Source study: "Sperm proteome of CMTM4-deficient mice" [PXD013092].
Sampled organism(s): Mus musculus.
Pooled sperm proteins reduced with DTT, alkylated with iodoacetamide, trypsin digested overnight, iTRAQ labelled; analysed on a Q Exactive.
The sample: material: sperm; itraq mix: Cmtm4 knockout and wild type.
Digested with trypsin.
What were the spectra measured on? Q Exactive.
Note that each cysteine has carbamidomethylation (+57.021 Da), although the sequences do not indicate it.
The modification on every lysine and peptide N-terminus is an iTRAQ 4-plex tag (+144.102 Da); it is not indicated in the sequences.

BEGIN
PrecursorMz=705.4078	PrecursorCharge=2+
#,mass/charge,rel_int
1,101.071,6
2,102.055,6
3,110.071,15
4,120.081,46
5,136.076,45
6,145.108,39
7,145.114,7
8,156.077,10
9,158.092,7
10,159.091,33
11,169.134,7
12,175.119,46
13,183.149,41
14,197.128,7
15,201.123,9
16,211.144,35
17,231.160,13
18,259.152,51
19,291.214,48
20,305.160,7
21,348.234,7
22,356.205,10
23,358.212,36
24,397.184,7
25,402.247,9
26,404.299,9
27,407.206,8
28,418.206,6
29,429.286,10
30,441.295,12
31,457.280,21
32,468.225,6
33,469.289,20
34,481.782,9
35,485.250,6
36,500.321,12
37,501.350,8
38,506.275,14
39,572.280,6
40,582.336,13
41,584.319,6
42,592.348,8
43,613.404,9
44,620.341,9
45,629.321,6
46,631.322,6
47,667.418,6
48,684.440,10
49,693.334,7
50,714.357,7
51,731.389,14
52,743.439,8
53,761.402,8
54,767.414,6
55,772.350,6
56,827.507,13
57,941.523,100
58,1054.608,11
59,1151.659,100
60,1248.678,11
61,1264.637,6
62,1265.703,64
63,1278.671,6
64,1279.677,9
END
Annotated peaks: y1 +R = 175.12, y3 +YF = 485.25, y4 +V = 584.32, y5 +F = 731.39, y7 +PI = 941.52, y8 +L = 1054.61, y9 +P = 1151.66, b1 +N = 259.15, b2 +P = 356.21, b3 +L = 469.29, y1-NH3 = 158.09, y2-NH3 = 305.16, y3-NH3 = 468.23, y5-NH3 = 714.36, a1 = 231.16, a3 = 441.30, internal PL-CO = 183.15, internal PL = 211.14, internal PIF = 358.21, internal PIFV = 457.28, internal PIFVY = 620.34, internal PLPIFV = 667.42, internal PIFVYF = 767.41, immonium F = 120.08, immonium Y = 136.08, intact tag = 145.11
Candidate: NPLPIFVYFR (near certain, 99%)
Modifications: only the fixed ones; Intensity explained: 61%; Cleavages seen: 7 of 9; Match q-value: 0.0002; Measured neutral mass: 1408.801 Da